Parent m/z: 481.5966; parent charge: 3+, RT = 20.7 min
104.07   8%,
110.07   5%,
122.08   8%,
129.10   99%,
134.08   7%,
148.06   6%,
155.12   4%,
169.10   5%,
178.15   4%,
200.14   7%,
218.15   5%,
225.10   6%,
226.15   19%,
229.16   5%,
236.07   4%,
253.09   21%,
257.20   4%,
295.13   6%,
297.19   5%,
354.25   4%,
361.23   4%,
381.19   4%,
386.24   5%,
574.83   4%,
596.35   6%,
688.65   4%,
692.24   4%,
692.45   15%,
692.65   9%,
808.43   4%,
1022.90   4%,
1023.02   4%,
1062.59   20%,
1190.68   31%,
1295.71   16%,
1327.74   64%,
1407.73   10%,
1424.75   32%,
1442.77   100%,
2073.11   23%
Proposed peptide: DHKPQGKKTKFE, probability 0.90
Mods: none
Mass error: +0.1 ppm
Share of listed intensity explained: 48%
Backbone bonds with an ion: 5 of 11
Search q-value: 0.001
Species: Bos taurus
Measured neutral mass: 1441.768 Da
Order not shown by the fragments: P4-K10
Peak annotations:
| m/z | ion |
|---|---|
| 110.07 | Imm-H |
| 148.06 | y(1) |
| 225.10 | a(2) |
| 253.09 | b(2) |
| 295.13 | y(2) |
| 381.19 | b(3) |
| 574.83 | b(10)^2+ |
| 1062.59 | y(9) |
| 1190.68 | y(10) |
| 1295.71 | b(11) |
| 1327.74 | y(11) |
| 1442.77 | p |

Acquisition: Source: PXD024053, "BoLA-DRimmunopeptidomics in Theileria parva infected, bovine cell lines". Species of origin: Bos taurus. No protease was added before measurement.